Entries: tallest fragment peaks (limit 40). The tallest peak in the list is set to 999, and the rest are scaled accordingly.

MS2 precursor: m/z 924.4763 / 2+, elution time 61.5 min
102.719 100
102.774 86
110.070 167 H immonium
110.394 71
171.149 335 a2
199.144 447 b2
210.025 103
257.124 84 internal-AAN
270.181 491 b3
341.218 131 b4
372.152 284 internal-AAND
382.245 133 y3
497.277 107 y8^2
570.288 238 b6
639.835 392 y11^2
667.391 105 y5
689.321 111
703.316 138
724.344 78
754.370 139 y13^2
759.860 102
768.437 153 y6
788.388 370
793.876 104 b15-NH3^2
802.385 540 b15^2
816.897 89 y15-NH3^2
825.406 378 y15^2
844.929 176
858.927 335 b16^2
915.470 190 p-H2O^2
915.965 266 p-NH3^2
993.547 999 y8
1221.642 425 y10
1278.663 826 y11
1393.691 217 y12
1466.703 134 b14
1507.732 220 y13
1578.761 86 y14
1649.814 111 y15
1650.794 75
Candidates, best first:
1) VVAANDGPMPQTREHLL, 99%
Precursor error: +1.1 ppm; Explained intensity: 85%; Bond coverage: 12 of 16; Organism: Homo sapiens; Order not shown by the fragments: P8-M9, P10-Q11, R13-E14

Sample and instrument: Sample organism: Homo sapiens. Sample details: material: prefrontal cortex, sarkosyl-insoluble filament extract; clinical group: FTLD-TDP type C; extract: sarkosyl-insoluble, chymotrypsin digest; fraction: 3. The protease here was chymotrypsin. MS instrument: Q Exactive Plus | fragmentation: HCD.